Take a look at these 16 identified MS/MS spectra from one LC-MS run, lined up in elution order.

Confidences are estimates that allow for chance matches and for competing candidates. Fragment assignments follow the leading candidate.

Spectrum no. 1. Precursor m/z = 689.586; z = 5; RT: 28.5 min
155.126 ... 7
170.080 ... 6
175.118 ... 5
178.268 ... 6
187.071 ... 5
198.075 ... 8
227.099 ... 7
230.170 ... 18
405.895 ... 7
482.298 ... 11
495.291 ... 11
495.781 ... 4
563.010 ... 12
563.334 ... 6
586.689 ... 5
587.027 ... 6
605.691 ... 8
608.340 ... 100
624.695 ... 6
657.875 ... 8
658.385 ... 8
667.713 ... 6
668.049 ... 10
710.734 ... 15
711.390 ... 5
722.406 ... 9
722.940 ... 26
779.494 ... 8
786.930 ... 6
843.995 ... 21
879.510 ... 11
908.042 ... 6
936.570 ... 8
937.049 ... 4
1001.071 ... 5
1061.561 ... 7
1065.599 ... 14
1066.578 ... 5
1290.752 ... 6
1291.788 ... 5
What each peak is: 175.118: y1, 187.071: int. AD, 230.170: cleaved tag, 405.895: y10+++, 482.298: b7+++, 495.291: y8++, 563.010: b9+++, 586.689: b10+++, 587.027: b10+++ 13C, 605.691: b11+++, 608.340: y10++, 624.695: b12+++, 657.875: y11++, 667.713: b13+++, 668.049: b13+++ 13C, 710.734: b14+++, 722.406: y12++, 722.940: b7++, 779.494: b8++, 786.930: y13++, 843.995: b9++, 879.510: b10++, 908.042: b11++, 1001.071: b13++, 1065.599: b14++
ID: [TMT6plex]-K[TMT6plex]K[TMT6plex]GQEADLEAGGEEVPEANGSAGK[TMT6plex]R (strong)
PTMs: a TMT 6/10/11-plex tag on the N-terminus, a TMT 6/10/11-plex tag on K1, a TMT 6/10/11-plex tag on K2 and a TMT 6/10/11-plex tag on K24; Chemical formula: C135[13C]16H251N37[15N]4O49; Calculated mass: 3442.8828 Da; Matched intensity: 79%; Backbone bonds with an ion: 11 of 24; Order not fixed by the main ion series: K1-D7, P16-E17, A18-K24

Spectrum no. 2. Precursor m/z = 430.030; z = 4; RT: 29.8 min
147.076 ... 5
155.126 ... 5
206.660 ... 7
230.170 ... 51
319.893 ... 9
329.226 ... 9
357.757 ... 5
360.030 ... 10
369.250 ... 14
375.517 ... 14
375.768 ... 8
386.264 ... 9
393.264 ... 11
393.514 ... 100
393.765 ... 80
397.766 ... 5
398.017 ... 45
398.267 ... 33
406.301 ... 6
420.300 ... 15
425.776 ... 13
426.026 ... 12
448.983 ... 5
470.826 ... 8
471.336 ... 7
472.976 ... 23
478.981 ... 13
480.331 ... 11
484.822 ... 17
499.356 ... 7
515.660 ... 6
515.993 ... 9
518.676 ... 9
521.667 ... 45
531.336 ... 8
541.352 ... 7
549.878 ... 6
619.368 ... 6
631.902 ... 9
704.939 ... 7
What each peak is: 147.076: y1, 230.170: cleaved tag, 329.226: b4+++, 386.264: b1, 420.300: b3-NH3++, 425.776: p-NH3++++, 426.026: p-NH3++++ 13C, 484.822: b4-NH3++, 499.356: b2, 541.352: b5-NH3++, 549.878: b5++, 619.368: y3
ID: [TMT6plex]-RLK[TMT6plex]ELK[TMT6plex]DQ (strong)
PTMs: a TMT 6/10/11-plex tag on the N-terminus, a TMT 6/10/11-plex tag on K3 and a TMT 6/10/11-plex tag on K6; Chemical formula: C68[13C]12H140N17[15N]3O20; Calculated mass: 1716.0866 Da; Matched intensity: 24%; Backbone bonds with an ion: 5 of 7; Order not fixed by the main ion series: K3-E4, K6-D7

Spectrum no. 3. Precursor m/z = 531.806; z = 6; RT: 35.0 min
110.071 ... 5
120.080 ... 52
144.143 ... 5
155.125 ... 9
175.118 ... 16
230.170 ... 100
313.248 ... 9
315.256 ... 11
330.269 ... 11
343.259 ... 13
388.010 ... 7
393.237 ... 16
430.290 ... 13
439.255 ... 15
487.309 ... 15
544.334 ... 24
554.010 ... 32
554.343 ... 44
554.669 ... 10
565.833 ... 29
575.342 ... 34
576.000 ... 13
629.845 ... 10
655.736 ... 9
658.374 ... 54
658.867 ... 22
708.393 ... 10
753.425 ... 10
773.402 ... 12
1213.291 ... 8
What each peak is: 110.071: H immonium, 120.080: F immonium, 175.118: y1, 230.170: cleaved tag, 315.256: a1, 343.259: b1, 430.290: b2, 487.309: b3, 544.334: b4, 565.833: b7++, 575.342: y13+++, 658.374: b5, 708.393: y6-NH3, 773.402: b6
ID: [TMT6plex]-ISGGNDK[TMT6plex]QGFPM[Oxidation]K[TMT6plex]QGVLTHGRVR (strong)
PTMs: a TMT 6/10/11-plex tag on the N-terminus, a TMT 6/10/11-plex tag on K7, oxidation on M12 and a TMT 6/10/11-plex tag on K13; Chemical formula: C130[13C]12H236N39[15N]3O38S; Calculated mass: 3184.7860 Da; Matched intensity: 63%; Backbone bonds with an ion: 9 of 22; Order not fixed by the main ion series: Q8-F10, P11-V22

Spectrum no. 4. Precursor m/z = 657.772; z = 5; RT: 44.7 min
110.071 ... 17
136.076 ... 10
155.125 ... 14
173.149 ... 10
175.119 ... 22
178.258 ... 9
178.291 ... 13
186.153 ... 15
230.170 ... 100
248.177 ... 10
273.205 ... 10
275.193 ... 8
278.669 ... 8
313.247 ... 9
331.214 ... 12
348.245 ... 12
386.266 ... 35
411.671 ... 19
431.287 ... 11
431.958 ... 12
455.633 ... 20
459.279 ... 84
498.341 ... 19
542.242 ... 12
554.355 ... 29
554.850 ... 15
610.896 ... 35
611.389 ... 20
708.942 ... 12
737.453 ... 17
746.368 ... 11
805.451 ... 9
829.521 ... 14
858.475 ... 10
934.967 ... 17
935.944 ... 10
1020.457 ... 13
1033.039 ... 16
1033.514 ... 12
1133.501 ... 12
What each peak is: 110.071: H immonium, 136.076: Y immonium, 175.119: y1, 230.170: cleaved tag, 331.214: b1, 431.287: a2, 459.279: b2, 542.242: y4, 554.355: b6++, 610.896: b7++, 708.942: b9++, 737.453: b10++, 829.521: b12++, 934.967: y14++, 1033.039: y16++, 1133.501: y9
ID: [+229.1629]-TQPPPK[+229.1629]LPVGPSHK[+229.1629]LSNNYYCTR (strong)

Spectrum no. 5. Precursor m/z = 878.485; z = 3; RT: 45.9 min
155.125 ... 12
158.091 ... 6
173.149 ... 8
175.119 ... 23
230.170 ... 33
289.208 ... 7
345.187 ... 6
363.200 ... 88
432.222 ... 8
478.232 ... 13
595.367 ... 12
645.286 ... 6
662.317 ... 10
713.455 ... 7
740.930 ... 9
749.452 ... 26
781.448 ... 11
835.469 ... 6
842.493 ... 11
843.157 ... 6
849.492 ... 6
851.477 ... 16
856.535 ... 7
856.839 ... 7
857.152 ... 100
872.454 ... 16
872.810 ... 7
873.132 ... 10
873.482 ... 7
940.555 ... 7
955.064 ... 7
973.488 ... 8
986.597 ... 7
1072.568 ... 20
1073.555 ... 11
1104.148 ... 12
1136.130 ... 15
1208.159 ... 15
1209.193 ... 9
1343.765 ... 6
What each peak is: 158.091: y1-NH3, 175.119: y1, 230.170: cleaved tag, 289.208: a1, 345.187: y3-H2O, 363.200: y3, 478.232: y4, 645.286: y6-NH3, 662.317: y6, 781.448: b10++, 857.152: p-CH4SO+++, 872.454: y8, 872.810: p-NH3+++, 973.488: y9, 1072.568: y10, 1136.130: b17++
ID: [TMT6plex]-SGM[Oxidation]K[TMT6plex]IGRIEDVTPIPSDSTR (strong)
PTMs: a TMT 6/10/11-plex tag on the N-terminus, oxidation on M3 and a TMT 6/10/11-plex tag on K4; Chemical formula: C106[13C]8H195N29[15N]2O37S; Calculated mass: 2632.4260 Da; Matched intensity: 61%; Backbone bonds with an ion: 7 of 19; Order not fixed by the main ion series: S1-D10, P13-I14, P15-S16, S18-T19

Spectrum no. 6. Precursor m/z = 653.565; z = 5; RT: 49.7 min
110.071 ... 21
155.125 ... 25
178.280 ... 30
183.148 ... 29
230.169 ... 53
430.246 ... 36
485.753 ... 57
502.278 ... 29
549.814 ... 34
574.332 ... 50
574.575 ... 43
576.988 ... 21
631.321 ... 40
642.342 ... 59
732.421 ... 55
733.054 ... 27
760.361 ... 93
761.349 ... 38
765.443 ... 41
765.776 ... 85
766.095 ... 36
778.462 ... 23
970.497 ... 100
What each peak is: 110.071: H immonium, 430.246: b2, 485.753: y8++, 502.278: y4, 631.321: y5, 642.342: b4, 732.421: b14+++, 760.361: y6, 765.443: b15+++, 765.776: b15+++ 13C, 970.497: y8
ID: [TMT6plex]-EAPDTAEK[TMT6plex]AK[TMT6plex]SHLEVPLEENVNR (strong)
PTMs: a TMT 6/10/11-plex tag on the N-terminus, a TMT 6/10/11-plex tag on K8 and a TMT 6/10/11-plex tag on K10; Chemical formula: C133[13C]12H238N35[15N]3O46; Calculated mass: 3262.7766 Da; Matched intensity: 60%; Backbone bonds with an ion: 7 of 22; Order not fixed by the main ion series: E1-A2, P3-D4, T5-E14, P16-L17, N20-R23

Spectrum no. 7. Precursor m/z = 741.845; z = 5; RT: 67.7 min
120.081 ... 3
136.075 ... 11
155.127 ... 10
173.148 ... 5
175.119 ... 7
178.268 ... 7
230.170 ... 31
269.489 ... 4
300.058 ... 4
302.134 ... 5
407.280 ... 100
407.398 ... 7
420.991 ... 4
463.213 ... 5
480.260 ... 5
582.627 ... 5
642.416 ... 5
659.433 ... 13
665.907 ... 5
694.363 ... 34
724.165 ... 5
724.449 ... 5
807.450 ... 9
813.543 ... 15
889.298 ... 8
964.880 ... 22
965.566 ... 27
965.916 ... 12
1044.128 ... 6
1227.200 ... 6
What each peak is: 120.081: F immonium, 136.075: Y immonium, 175.119: y1, 230.170: cleaved tag, 302.134: int. SVD, 407.280: y5++, 480.260: b2, 665.907: y9++, 694.363: b4, 807.450: b5, 813.543: y5, 964.880: b19+++
ID: [TMT6plex]-YSVDIPLDK[TMT6plex]TVVNK[TMT6plex]DVFRDPALK[TMT6plex]R (strong)
PTMs: a TMT 6/10/11-plex tag on the N-terminus, a TMT 6/10/11-plex tag on K9, a TMT 6/10/11-plex tag on K14 and a TMT 6/10/11-plex tag on K23; Chemical formula: C158[13C]16H286N38[15N]4O45; Calculated mass: 3704.1800 Da; Matched intensity: 65%; Backbone bonds with an ion: 6 of 23; Order not fixed by the main ion series: Y1-S2, V3-D4, P6-D15, V16-D19, P20-K23

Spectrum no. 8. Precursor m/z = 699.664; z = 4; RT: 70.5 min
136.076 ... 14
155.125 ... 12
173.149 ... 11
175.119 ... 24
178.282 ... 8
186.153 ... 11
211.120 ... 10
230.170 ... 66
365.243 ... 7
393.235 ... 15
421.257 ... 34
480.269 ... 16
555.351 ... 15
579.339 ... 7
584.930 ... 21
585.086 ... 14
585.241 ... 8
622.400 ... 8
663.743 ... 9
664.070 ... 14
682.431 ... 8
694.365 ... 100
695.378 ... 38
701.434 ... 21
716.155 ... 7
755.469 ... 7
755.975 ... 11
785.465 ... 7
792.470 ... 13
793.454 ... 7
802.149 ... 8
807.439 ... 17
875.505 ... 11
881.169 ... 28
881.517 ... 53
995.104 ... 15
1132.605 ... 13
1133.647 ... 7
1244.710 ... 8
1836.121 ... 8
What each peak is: 136.076: Y immonium, 175.119: y1, 230.170: cleaved tag, 365.243: a1, 393.235: b1, 421.257: y3, 480.269: b2, 555.351: y10+++, 579.339: b3, 663.743: y13+++, 694.365: b4, 701.434: y14+++, 792.470: b15+++, 807.439: b5, 881.517: y11-NH3++, 995.104: y13++, 1132.605: b8
ID: [TMT6plex]-YSVDIPLDK[TMT6plex]TVVNK[TMT6plex]DVFR (strong)
PTMs: a TMT 6/10/11-plex tag on the N-terminus, a TMT 6/10/11-plex tag on K9 and a TMT 6/10/11-plex tag on K14; Chemical formula: C120[13C]12H214N27[15N]3O35; Calculated mass: 2794.6202 Da; Matched intensity: 62%; Backbone bonds with an ion: 8 of 17; Order not fixed by the main ion series: P6-D8, K9-D15, V16-F17

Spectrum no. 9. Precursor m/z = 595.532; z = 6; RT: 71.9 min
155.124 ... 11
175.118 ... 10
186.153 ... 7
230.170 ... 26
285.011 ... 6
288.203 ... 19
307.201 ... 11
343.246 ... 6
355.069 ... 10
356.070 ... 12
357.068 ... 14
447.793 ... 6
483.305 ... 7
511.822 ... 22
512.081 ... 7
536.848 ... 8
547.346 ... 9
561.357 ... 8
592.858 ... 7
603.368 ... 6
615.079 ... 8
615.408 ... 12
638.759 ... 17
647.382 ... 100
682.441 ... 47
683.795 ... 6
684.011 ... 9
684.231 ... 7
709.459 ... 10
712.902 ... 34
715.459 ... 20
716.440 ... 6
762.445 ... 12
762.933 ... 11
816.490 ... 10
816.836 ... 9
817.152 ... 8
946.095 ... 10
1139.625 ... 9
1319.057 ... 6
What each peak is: 175.118: y1, 230.170: cleaved tag, 288.203: y2, 307.201: b3++, 447.793: b6++, 483.305: b7++, 511.822: b8++, 561.357: b9++, 615.079: y10+++, 615.408: y10+++ 13C, 638.759: y11+++, 647.382: b11++, 682.441: y12+++, 709.459: b4-NH3, 712.902: b12++, 715.459: y13+++, 762.445: b13++, 816.490: y16+++
ID: [TMT6plex]-LNRLPAAGVGDMVMATVK[TMT6plex]K[TMT6plex]GK[TMT6plex]PELR (very strong)
PTMs: a TMT 6/10/11-plex tag on the N-terminus, a TMT 6/10/11-plex tag on K18, a TMT 6/10/11-plex tag on K19 and a TMT 6/10/11-plex tag on K21; Chemical formula: C147[13C]16H283N39[15N]4O40S2; Calculated mass: 3567.1292 Da; Matched intensity: 67%; Backbone bonds with an ion: 12 of 24; Order not fixed by the main ion series: L1-R3, L4-A6, G10-D11, T16-E23

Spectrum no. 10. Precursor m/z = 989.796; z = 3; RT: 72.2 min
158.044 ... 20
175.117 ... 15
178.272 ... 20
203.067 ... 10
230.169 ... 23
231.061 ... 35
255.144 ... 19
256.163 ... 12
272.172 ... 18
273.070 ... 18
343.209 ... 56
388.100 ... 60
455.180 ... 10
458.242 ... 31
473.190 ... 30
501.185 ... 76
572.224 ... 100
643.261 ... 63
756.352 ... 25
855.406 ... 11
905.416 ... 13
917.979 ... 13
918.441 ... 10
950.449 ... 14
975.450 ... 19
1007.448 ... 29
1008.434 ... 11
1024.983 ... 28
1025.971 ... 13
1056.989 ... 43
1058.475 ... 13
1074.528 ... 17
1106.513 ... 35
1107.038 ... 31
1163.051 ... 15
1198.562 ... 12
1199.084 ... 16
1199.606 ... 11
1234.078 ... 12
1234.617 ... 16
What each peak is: 158.044: b1, 175.117: y1, 203.067: int. DD-CO, 230.169: cleaved tag, 231.061: int. DD, 255.144: y2-NH3, 272.172: y2, 273.070: b2, 343.209: y3, 388.100: b3, 458.242: y4, 473.190: a4, 501.185: b4, 572.224: b5, 643.261: b6, 756.352: b7, 855.406: b8, 905.416: y9, 975.450: y18-CH4SO++, 1007.448: y18++, 1024.983: y19-CH4SO++, 1056.989: y19++, 1106.513: y20++, 1163.051: y21++, 1198.562: y22++, 1234.078: y23++
ID: [+42.0106]-DDDIAALVVDNGSGM[+15.9949]CK[+229.1629]AGFAGDDAPR (strong)

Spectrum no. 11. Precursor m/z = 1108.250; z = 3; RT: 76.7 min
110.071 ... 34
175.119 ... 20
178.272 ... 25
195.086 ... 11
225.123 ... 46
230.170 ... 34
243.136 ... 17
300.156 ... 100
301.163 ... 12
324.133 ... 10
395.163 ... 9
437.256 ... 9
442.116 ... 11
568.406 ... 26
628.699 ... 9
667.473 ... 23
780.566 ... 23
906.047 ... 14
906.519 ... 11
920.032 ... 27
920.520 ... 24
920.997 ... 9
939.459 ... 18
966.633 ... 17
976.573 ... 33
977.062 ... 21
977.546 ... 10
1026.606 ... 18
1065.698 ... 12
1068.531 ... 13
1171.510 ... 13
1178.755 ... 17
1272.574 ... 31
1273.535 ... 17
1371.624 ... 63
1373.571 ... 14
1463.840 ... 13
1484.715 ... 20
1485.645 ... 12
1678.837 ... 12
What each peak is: 110.071: H immonium, 175.119: y1, 225.123: b2-H2O, 243.136: b2, 300.156: b3, 324.133: int. EGH, 437.256: y3, 568.406: int. PIK[+229.1629], 667.473: int. VPIK[+229.1629], 780.566: int. PIK[+229.1629]VL, 920.032: b15++, 939.459: y8, 966.633: b7, 976.573: b16++, 1065.698: b8, 1171.510: y10, 1178.755: b9, 1272.574: y11, 1371.624: y12, 1484.715: y13
ID: [+42.0106]-SIGVPIK[+229.1629]VLHEAEGHIVTCETNTGEVYR (strong)

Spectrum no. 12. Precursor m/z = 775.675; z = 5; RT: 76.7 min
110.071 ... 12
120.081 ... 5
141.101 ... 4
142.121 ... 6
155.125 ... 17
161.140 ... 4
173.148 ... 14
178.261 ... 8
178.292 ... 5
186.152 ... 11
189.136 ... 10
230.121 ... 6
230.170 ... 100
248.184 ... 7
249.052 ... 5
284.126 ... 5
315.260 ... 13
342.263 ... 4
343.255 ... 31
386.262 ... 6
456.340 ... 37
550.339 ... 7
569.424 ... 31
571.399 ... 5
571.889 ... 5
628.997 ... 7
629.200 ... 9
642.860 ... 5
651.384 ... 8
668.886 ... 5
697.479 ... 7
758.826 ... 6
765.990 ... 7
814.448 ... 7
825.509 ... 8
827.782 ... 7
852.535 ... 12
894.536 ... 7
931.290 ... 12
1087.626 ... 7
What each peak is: 110.071: H immonium, 230.170: cleaved tag, 315.260: a1, 343.255: b1, 456.340: b2, 550.339: y3, 569.424: b3, 651.384: y4, 765.990: b10++, 814.448: y5, 852.535: b6, 1087.626: y14++
ID: [TMT6plex]-LLLPGELAK[TMT6plex]HAVSEGTK[TMT6plex]AVTK[TMT6plex]YTSSK[TMT6plex] (strong)
PTMs: a TMT 6/10/11-plex tag on the N-terminus, a TMT 6/10/11-plex tag on K9, a TMT 6/10/11-plex tag on K17, a TMT 6/10/11-plex tag on K21 and a TMT 6/10/11-plex tag on K26; Chemical formula: C162[13C]20H306N37[15N]5O48; Calculated mass: 3873.3317 Da; Matched intensity: 58%; Backbone bonds with an ion: 9 of 25; Order not fixed by the main ion series: P4-E6, L7-H10, A11-V12, S13-K21, S24-K26

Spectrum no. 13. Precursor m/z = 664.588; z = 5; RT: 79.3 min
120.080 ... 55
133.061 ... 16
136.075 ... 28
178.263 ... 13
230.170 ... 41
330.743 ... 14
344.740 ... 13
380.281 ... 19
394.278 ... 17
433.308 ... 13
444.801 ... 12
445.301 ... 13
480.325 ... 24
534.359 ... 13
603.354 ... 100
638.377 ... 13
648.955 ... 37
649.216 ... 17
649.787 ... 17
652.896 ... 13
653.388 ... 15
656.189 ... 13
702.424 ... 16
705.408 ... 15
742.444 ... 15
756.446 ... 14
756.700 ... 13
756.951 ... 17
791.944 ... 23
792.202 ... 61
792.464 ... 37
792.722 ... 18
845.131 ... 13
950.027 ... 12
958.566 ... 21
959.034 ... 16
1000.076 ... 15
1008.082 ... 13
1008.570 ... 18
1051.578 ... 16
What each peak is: 120.080: F immonium, 133.061: y2, 136.075: Y immonium, 230.170: cleaved tag, 344.740: b2++, 394.278: b3++, 444.801: b4++, 445.301: b4++ 13C, 480.325: b5++, 603.354: b7++, 652.896: b8++, 702.424: b9++, 705.408: y17+++, 950.027: y15-NH3++, 1008.082: y16++
ID: [TMT6plex]-K[TMT6plex]TVTAMDVVYALK[TMT6plex]RQGRTLYGFGG (strong)
PTMs: a TMT 6/10/11-plex tag on the N-terminus, a TMT 6/10/11-plex tag on K1 and a TMT 6/10/11-plex tag on K13; Chemical formula: C142[13C]12H251N36[15N]3O39S; Calculated mass: 3317.8891 Da; Matched intensity: 45%; Backbone bonds with an ion: 8 of 23; Order not fixed by the main ion series: K1-T2, M6-D7, Y10-F22

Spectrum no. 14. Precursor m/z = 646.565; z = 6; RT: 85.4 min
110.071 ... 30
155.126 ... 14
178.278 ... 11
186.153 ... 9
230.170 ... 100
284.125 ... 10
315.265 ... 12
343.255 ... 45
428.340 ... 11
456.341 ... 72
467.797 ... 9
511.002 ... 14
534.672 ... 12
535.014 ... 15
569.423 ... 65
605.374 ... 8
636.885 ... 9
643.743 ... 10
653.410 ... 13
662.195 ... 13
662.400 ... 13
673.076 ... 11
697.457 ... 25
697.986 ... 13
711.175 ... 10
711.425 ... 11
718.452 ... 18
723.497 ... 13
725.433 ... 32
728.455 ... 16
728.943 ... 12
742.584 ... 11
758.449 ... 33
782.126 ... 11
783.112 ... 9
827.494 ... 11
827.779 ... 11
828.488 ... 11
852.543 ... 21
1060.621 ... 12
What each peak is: 110.071: H immonium, 230.170: cleaved tag, 284.125: int. PGE, 315.265: a1, 343.255: b1, 428.340: a2, 456.341: b2, 511.002: b10+++, 534.672: b11+++, 569.423: b3, 636.885: y7++, 653.410: y12+++, 697.457: b9++, 723.497: b5, 725.433: y14+++, 758.449: y15+++, 782.126: y16+++, 852.543: b6
ID: [TMT6plex]-LLLPGELAK[TMT6plex]HAVSEGTK[TMT6plex]AVTK[TMT6plex]YTSSK[TMT6plex] (strong)
PTMs: a TMT 6/10/11-plex tag on the N-terminus, a TMT 6/10/11-plex tag on K9, a TMT 6/10/11-plex tag on K17, a TMT 6/10/11-plex tag on K21 and a TMT 6/10/11-plex tag on K26; Chemical formula: C162[13C]20H306N37[15N]5O48; Calculated mass: 3873.3317 Da; Matched intensity: 67%; Backbone bonds with an ion: 11 of 25; Order not fixed by the main ion series: P4-G5, L7-K9, S13-E14, G15-V19, T20-K26

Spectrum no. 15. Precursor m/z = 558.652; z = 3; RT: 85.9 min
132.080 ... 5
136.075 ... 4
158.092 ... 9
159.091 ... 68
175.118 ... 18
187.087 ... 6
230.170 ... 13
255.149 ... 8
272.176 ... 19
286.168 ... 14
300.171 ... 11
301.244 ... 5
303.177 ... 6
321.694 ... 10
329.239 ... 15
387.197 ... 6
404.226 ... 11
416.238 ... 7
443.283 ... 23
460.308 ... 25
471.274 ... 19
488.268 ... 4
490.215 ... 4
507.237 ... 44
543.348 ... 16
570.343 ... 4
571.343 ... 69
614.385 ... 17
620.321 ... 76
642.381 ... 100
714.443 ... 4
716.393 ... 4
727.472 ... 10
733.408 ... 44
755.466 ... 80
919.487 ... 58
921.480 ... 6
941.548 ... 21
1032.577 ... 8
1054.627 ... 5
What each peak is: 158.092: y1-NH3, 159.091: W immonium, 175.118: y1, 230.170: cleaved tag, 272.176: int. IW-CO, 300.171: int. IW, 301.244: a1, 303.177: y3, 329.239: b1, 387.197: y4-NH3, 404.226: y4, 443.283: b2, 490.215: y5-NH3, 507.237: y5, 543.348: a3, 571.343: b3, 614.385: a4, 620.321: y6, 642.381: b4, 727.472: a5, 733.408: y7, 755.466: b5, 919.487: y8, 941.548: b6, 1032.577: y9, 1054.627: b7
ID: [+229.1629]-VNQAIWLLCTGAR (strong)

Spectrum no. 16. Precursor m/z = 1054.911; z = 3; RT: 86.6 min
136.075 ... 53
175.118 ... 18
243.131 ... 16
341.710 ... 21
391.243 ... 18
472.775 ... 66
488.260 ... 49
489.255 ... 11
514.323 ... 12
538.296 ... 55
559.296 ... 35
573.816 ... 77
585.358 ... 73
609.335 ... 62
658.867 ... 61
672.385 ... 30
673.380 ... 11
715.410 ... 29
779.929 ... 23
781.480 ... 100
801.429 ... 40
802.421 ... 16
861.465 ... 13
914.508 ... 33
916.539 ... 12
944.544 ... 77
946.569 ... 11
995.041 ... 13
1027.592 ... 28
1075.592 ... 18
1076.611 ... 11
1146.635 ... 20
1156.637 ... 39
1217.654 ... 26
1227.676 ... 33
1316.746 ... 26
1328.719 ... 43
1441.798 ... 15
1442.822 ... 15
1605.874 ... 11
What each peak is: 136.075: Y immonium, 175.118: y1, 488.260: y5, 514.323: b4, 559.296: y6, 585.358: b5, 672.385: y7, 781.480: b7, 801.429: y8, 914.508: y9, 944.544: b8, 1027.592: y10, 1075.592: b9, 1146.635: b10, 1156.637: y11, 1217.654: b11, 1227.676: y12, 1316.746: b12, 1328.719: y13, 1441.798: y14
ID: [TMT6plex]-VGAGAPVYMAAVLEYLTAEILELAGNAAR (very strong)
PTMs: a TMT 6/10/11-plex tag on the N-terminus; Chemical formula: C140[13C]4H233N34[15N]O42S; Calculated mass: 3161.6998 Da; Matched intensity: 58%; Backbone bonds with an ion: 19 of 28; Order not fixed by the main ion series: V1-G4, P6-V7, L13-Y15, G25-A28

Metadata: The study's record names Homo sapiens and Rattus norvegicus. Proteolysis was carried out with Arg-C. Instrument = Orbitrap Fusion Lumos; fragmentation = HCD.